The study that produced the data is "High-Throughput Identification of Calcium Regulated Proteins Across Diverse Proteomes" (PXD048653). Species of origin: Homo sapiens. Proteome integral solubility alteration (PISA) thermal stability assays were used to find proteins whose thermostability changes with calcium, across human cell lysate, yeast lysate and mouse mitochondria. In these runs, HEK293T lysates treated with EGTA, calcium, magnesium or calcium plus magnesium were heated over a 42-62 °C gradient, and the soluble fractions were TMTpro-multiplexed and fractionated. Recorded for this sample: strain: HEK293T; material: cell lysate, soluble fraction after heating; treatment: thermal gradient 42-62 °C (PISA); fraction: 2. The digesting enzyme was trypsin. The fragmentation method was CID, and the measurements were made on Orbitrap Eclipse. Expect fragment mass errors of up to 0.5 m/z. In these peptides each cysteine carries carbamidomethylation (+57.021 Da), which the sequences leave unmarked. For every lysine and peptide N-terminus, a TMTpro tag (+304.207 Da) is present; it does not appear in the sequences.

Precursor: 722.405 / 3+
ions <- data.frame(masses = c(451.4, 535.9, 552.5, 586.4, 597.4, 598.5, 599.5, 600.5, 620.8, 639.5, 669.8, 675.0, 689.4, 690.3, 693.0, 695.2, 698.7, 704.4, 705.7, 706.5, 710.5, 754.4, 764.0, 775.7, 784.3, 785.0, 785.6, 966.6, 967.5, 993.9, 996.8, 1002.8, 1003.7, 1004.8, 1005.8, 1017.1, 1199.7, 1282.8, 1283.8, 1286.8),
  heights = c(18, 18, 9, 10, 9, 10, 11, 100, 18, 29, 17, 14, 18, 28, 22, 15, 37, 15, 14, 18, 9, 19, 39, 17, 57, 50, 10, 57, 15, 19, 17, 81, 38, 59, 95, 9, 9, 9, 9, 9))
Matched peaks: 451.4 y1, 552.5 y2, 639.5 y3, 754.4 y4, 966.6 y6, 535.9 b3++, 1199.7 b4, 600.5 b4++, 764.0 b7++, 967.5 y6 isotope
Matches: {"KFWEPDDSTK": "secure, 99%"}
Formula: C81[13C]21H156N16[15N]6O28
Matched intensity: 30%
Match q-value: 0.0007
Protein match: Pumilio homolog 2 (PUM2, Q8TB72)
Residues: 23-32
Stretches of unproven order: K1-W3, P5-D6